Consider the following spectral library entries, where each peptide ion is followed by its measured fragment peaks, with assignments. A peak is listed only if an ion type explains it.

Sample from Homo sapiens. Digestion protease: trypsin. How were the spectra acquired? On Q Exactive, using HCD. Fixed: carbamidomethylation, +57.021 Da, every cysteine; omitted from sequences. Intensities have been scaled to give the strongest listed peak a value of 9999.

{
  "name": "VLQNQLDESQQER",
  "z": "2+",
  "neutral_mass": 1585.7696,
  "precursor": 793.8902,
  "m_z": [175.119, 185.165, 213.161, 243.109, 341.218, 647.310, 678.805, 776.355, 891.382, 1004.462, 1005.460, 1132.516, 1246.562],
  "rel_int": [3425, 7026, 2108, 3667, 2262, 2998, 2462, 6977, 9999, 2920, 2986, 2678, 7411],
  "assignment": ["y1", "a2", "b2", "internal-QN", "b3", "y5", "y11-H2O++", "y6", "y7", "y8", "y8 isotope", "y9", "y10"]
}
Conf.: very strong